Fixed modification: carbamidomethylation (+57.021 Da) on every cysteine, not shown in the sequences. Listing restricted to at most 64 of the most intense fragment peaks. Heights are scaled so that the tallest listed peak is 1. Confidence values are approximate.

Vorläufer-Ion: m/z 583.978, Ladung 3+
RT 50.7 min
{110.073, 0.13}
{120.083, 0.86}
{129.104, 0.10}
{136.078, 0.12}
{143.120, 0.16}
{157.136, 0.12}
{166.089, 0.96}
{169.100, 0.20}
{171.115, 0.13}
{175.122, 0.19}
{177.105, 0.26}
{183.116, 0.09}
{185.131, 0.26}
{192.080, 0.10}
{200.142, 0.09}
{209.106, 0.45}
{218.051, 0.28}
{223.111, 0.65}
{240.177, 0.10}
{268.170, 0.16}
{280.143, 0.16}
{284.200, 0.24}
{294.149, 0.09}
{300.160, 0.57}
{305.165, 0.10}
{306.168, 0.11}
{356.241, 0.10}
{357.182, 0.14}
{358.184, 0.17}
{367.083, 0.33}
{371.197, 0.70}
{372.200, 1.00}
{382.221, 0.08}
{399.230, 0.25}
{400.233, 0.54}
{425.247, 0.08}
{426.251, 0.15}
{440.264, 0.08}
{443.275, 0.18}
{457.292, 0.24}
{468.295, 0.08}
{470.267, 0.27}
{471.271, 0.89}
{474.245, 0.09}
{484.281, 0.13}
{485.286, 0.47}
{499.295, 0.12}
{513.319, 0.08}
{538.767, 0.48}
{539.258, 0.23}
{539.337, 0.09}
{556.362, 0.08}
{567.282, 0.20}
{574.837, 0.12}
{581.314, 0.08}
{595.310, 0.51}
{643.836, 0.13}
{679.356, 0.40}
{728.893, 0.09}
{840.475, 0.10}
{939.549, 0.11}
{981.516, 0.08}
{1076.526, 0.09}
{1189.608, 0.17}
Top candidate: AHASTTGIAHEIPAVAGF (0.99)
Modified residues: none
Molecular formula: C78H120N22O24
Monoisotopic mass: 1748.8846 Da
Intensity explained: 34%
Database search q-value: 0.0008
Species: Brochothrix thermosphacta
Cleavage: one end was not made by the enzyme
Interpreted peaks:
immonium H: 110.073
immonium F: 120.083
y1: 166.089
b2: 209.106
y2: 223.111
internal PAV: 268.170
b3: 280.143
y3: 294.149
b10++: 474.245
b11++: 538.767
b12++: 595.310
b13++: 643.836
b14++: 679.356
b15++: 728.893
b11: 1076.526
b12: 1189.608

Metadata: Sample conditions: material: bacterial cells; medium: meat simulation medium; time: exponential growth phase. Enzyme: trypsin. Measured on Q Exactive HF-X (HCD).